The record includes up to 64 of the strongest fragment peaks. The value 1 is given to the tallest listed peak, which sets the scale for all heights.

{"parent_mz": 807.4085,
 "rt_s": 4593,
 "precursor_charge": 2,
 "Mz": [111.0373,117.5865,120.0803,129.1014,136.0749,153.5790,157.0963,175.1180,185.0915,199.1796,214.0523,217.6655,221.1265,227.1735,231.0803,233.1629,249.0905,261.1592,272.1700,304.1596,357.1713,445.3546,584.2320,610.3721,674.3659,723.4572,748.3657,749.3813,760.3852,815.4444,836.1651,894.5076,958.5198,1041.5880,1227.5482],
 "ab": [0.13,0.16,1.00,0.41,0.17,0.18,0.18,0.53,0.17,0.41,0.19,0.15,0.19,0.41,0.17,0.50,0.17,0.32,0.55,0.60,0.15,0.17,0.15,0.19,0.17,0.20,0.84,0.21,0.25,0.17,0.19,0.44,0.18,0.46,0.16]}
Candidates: {"FITM(ox)FGNIVM(ox)GVPR": "90%"}
Mods: oxidation on M4 and oxidation on M10; Chemical formula: C73H116N18O19S2; Theoretical neutral mass: 1612.8106 Da; Precursor error: -5.0 ppm; Intensity explained: 40%; Bonds covered: 5 of 13; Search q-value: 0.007; Protein match: Pyruvate, phosphate dikinase (ppdK, A0A0K2GF53); Location: 141-154; Observed mass: 1612.802 Da
Matched peaks:
  175.1180 y1
  272.1700 y2
  674.3659 y6
  958.5198 y9
  261.1592 b2
  894.5076 y9-CH4SO
  1041.5880 y10-CH4SO
  233.1629 a2
  120.0803 imm. F

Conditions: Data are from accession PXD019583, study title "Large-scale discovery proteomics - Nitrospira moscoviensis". Taxon: Nitrospira moscoviensis. Sample details: run type: fraction series; strain: M-1; genome: NZ_CP011801.1; material: cells; medium: NOB mineral salts medium with nitrite; setting: membrane bioreactor, steady state; extract: soluble protein fraction, high pH reversed-phase fractionated; fraction: high pH fraction 8. Digestion protease: trypsin. Instrument = Q Exactive.